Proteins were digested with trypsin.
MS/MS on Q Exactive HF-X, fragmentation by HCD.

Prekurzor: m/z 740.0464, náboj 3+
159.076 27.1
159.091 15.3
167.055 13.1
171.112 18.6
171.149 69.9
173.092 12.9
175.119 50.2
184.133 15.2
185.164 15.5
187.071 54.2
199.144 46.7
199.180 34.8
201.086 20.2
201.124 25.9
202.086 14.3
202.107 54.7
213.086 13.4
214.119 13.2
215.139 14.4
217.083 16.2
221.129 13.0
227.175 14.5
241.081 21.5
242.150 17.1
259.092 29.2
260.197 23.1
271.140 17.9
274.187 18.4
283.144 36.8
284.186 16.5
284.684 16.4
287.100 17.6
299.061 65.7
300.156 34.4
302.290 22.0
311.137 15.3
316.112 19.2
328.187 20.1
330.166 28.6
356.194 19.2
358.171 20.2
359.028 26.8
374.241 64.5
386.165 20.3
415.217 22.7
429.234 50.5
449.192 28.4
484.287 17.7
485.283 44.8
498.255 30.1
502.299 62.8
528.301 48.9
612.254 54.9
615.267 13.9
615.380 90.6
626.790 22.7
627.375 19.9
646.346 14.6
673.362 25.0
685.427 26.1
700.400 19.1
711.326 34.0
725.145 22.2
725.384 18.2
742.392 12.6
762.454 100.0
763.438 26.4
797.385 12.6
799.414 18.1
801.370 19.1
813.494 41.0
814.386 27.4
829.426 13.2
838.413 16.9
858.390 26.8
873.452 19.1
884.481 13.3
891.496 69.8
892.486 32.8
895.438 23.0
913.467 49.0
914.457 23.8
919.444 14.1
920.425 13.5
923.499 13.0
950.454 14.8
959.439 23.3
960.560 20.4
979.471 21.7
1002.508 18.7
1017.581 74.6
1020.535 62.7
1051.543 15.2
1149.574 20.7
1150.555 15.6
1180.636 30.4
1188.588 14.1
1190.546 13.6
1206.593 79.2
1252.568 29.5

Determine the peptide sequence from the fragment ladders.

The 3+ precursor at m/z 740.0464 corresponds to a neutral mass of 2217.117 Da.

y ions in order from the C-terminus, measured from water plus a proton (19.018):
y2 260.197: +241.179 = tentatively K + L/I, order unknown
y3 374.241: +114.044 = N
y4 502.299: +128.058 = Q
y5 615.380: +113.081 = L/I
y6 762.454: +147.074 = F
y7 891.496: +129.042 = E
y8 1020.535: +129.039 = E
y9 1149.574: +129.039 = E
y10 1206.593: +57.019 = G
Mass difference, last y ion to MH+: 1011.53 = a stretch that the mass alone does not identify

Reading the b ions from the N-terminus, with a proton (1.007) as the start:
b2 199.144: +198.137 = a gap consistent with V + V
b4 415.217: +216.073 = tentatively D + T, or E + S, order unknown
b5 528.301: +113.084 = L/I
b6 627.375: +99.074 = V
b7 742.392: +115.017 = D
b8 799.414: +57.022 = G
b? 913.467: +114.053 = a gap consistent with N, or G + G

Given the precursor mass, the b ion at 913.467 and the y ion at 1206.593 break bonds that are 99.07 apart: V

That gives [198.137][216.073]LVDG[114.053]VGEEEFLQN[241.179]; these steps do not settle the rest. L is written for L/I.

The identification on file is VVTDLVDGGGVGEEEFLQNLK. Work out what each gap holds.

Gap 198.137 -> VV (198.137)
Gap 216.073 -> TD (216.075)
Gap 114.053 -> GG (114.043)
Gap 241.179 -> LK (241.179)
Its calculated mass is 2217.116 Da, and the precursor gives 2217.117.

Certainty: confident, 99%
Peaks accounted for: y6 (762.454), y5 (615.380), y10 (1206.593), a2 (171.149), y7 (891.496), y3 (374.241), y4 (502.299), y8 (1020.535), int VTDL (429.234), b10 (913.467), b5 (528.301), b2 (199.144), int TDL (330.166), y2 (260.197), b10-H2O (895.438), b4 (415.217), y9 (1149.574), int DLV (328.187), b6 (627.375), int GEE (316.112), int LQN (356.194), y8-H2O (1002.508), b8 (799.414), int GGGV (271.140), y4-H2O (484.287), int DGGG (287.100), b12-H2O (1051.543), y10-H2O (1188.588), int GGV (214.119), b7 (742.392)